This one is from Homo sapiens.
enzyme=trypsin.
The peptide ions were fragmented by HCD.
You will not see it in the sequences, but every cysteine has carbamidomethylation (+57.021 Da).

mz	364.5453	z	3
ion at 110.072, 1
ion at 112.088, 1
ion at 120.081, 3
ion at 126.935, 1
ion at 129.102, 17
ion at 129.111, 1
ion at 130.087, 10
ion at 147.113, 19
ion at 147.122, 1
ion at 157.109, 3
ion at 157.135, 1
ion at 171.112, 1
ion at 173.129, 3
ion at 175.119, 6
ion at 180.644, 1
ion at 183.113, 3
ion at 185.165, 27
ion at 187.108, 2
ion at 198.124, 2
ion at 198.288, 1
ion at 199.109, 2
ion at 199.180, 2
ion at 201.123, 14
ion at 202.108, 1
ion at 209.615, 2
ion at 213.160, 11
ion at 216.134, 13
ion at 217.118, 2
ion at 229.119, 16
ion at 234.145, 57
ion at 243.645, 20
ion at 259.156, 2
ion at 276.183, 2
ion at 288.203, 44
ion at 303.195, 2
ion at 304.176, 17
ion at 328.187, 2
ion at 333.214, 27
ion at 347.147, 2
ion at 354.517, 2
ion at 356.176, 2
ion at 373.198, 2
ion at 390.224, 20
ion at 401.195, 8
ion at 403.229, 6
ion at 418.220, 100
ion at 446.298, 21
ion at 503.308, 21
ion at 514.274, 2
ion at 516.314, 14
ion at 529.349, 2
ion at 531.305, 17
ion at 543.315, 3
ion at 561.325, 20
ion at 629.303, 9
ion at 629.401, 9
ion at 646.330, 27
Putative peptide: RFNIDLVSK
Reliability: very high
Also possible: none close
Modified residues: none; Theoretical neutral mass: 1090.6135 Da; Mass error: +0.5 ppm; Matched intensity: 78%; Measured neutral mass: 1090.614 Da; Residues the ladder does not order: R1-F2
Peak annotations:
ion at 110.072, 1 "?"
ion at 112.088, 1 "imm. R-NH3"
ion at 120.081, 3 "imm. F"
ion at 126.935, 1 "?"
ion at 129.102, 17 "y1-H2O+"
ion at 129.111, 1 "?"
ion at 130.087, 10 "y1-NH3+"
ion at 147.113, 19 "y1+"
ion at 147.122, 1 "?"
ion at 157.109, 3 "?"
ion at 157.135, 1 "?"
ion at 171.112, 1 "?"
ion at 173.129, 3 "?"
ion at 175.119, 6 "?"
ion at 180.644, 1 "?"
ion at 183.113, 3 "?"
ion at 185.165, 27 "internal LV-CO"
ion at 187.108, 2 "internal VS"
ion at 198.124, 2 "?"
ion at 198.288, 1 "?"
ion at 199.109, 2 "?"
ion at 199.180, 2 "?"
ion at 201.123, 14 "internal ID-CO"
ion at 202.108, 1 "?"
ion at 209.615, 2 "b3++"
ion at 213.160, 11 "internal LV"
ion at 216.134, 13 "y2-H2O+"
ion at 217.118, 2 "y2-NH3+"
ion at 229.119, 16 "internal ID"
ion at 234.145, 57 "y2+"
ion at 243.645, 20 "?"
ion at 259.156, 2 "?"
ion at 276.183, 2 "a2+"
ion at 288.203, 44 "?"
ion at 303.195, 2 "?"
ion at 304.176, 17 "b2+"
ion at 328.187, 2 "internal DLV"
ion at 333.214, 27 "y3+"
ion at 347.147, 2 "?"
ion at 354.517, 2 "?"
ion at 356.176, 2 "?"
ion at 373.198, 2 "?"
ion at 390.224, 20 "a3+"
ion at 401.195, 8 "b3-NH3+"
ion at 403.229, 6 "?"
ion at 418.220, 100 "b3+"
ion at 446.298, 21 "y4+"
ion at 503.308, 21 "a4+"
ion at 514.274, 2 "b4-NH3+"
ion at 516.314, 14 "?"
ion at 529.349, 2 "?"
ion at 531.305, 17 "b4+"
ion at 543.315, 3 "y5-H2O+"
ion at 561.325, 20 "y5+"
ion at 629.303, 9 "b5-NH3+"
ion at 629.401, 9 "?"
ion at 646.330, 27 "b5+"